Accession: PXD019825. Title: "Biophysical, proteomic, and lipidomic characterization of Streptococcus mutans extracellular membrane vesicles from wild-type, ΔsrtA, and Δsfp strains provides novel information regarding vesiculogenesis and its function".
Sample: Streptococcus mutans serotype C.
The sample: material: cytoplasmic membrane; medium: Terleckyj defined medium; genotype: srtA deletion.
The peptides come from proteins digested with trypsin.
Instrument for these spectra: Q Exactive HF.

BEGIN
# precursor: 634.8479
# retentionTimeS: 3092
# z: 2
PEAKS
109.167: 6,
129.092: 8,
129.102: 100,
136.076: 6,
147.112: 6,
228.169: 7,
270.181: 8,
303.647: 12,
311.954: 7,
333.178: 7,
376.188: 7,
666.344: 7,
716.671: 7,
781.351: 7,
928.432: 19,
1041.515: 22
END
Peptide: VKLFDVYAGEK
Match confidence: confident, 99%
Theoretical neutral mass: 1267.6812 Da | Precursor mass error: +0.0 ppm | Share of listed intensity explained: 73% | Source protein: Phenylalanine--tRNA ligase beta subunit (pheT, Q8CWX2) | Residues: 745-755 | Species: Streptococcus mutans | Neutral mass: 1267.681 Da | Order not shown by the fragments: V1-K2, F4-D5, V6-A8, G9-E10
Ions assigned:
147.112: y1
333.178: y3
666.344: y6
928.432: y8
1041.515: y9
228.169: b2
129.102: y1-H2O
136.076: Imm-Y